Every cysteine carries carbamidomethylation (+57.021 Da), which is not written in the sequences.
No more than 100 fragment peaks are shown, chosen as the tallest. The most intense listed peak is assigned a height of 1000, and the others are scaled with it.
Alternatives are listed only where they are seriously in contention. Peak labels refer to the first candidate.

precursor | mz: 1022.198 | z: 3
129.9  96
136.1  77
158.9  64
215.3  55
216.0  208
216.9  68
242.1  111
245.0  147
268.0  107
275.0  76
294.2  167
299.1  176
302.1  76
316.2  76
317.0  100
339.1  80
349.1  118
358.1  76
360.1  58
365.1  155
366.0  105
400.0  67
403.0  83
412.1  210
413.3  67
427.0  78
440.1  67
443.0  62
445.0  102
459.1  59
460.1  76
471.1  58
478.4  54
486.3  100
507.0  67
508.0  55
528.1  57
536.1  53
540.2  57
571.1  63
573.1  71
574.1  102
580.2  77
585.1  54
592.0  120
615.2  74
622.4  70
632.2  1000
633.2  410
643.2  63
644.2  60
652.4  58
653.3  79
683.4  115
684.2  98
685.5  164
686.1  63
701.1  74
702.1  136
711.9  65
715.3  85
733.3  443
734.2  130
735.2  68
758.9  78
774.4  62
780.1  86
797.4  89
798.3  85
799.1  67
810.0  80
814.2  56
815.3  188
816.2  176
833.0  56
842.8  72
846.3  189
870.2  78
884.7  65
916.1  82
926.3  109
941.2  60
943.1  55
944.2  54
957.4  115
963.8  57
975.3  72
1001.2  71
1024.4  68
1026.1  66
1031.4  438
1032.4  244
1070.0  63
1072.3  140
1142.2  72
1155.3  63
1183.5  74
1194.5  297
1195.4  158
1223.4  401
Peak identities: 129.9 is y1-NH3; 136.1 is imm(Y); 216.0 is b2; 268.0 is y5++; 294.2 is y2; 299.1 is b3-H2O; 317.0 is b3; 365.1 is y3; 412.1 is b4-H2O; 460.1 is y4-H2O; 632.2 is y6; 633.2 is y6 isotope; 702.1 is b7; 715.3 is y7-H2O; 733.3 is y7; 734.2 is y7 isotope; 815.3 is b8 or b15++; 846.3 is y8; 926.3 is b9-NH3; 957.4 is y9-NH3; 1031.4 is y10; 1032.4 is y10 isotope; 1072.3 is b10; 1194.5 is y11; 1195.4 is y11 isotope
Leading candidate: NTTLGNTLQESLDELIQYGQITPGLAFK
Assignment confidence: high, 99%
PTMs: none | Elemental formula: C136H218N34O46 | Calculated monoisotopic mass: 3063.5764 Da | Matched intensity: 47% | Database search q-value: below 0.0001 | Protein: Transcription initiation factor IIA subunit 2 (TfIIA-S, P52656) | Location: 8-35 | Taxon: Drosophila melanogaster

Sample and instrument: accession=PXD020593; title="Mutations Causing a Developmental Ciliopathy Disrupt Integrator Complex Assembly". The study covers Drosophila melanogaster and Homo sapiens. Conditions of this sample: strain: S2. Digestion enzyme: trypsin. Analysis was carried out on Orbitrap Fusion. MS2 resolution: low (0.5 m/z tolerance).